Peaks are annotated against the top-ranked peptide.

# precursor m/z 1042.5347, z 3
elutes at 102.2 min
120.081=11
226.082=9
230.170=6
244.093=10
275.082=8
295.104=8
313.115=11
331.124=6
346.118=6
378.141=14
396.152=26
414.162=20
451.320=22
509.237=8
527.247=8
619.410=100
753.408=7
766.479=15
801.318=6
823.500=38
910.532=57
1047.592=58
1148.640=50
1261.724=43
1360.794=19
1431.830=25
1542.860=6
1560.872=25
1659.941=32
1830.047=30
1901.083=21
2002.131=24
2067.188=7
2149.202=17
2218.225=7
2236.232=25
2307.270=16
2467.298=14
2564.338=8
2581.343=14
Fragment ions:
y1 +K(+304.21)	451.320
y3 +PA	619.410
y4 +F	766.479
y5 +G	823.500
y6 +S	910.532
y7 +H	1047.592
y8 +T	1148.640
y9 +L	1261.724
y10 +V	1360.794
y11 +A	1431.830
y12 +E	1560.872
y13 +V	1659.941
y15 +GI	1830.047
y16 +A	1901.083
y17 +T	2002.131
y18 +F	2149.202
y19 +S	2236.232
y20 +A	2307.270
y21 +C(+57.02)	2467.298
y22 +N	2581.343
b2 +EN	244.093
b3 +S	331.124
y12-H2O	1542.860
y19-H2O	2218.225
y22-NH3	2564.338
b2-H2O	226.082
b3-H2O	313.115
b4-H2O	414.162
b5-H2O	527.247
b7-H2O	801.318
internal NC(+57.02)	275.082
internal NC(+57.02)A	346.118
imm(F)	120.081
Top candidate: ENSTLNC(+57.02)ASFTAGIVEAVLTHSGFPAK(+304.21) (confident, 99%)
Monoisotopic mass: 3124.5824 Da
Explained intensity: 91%
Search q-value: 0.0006
Residues the ladder does not order: E1-N2, T4-L5, G13-I14, P25-A26

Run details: Sample from Rattus norvegicus. Recorded for this sample: material: hippocampus; time: young adult (8 weeks old at start); tmt mix: ethanol gavage and water gavage rats; fraction: 12. Enzyme: trypsin. Measurements were performed with Q Exactive HF as the instrument.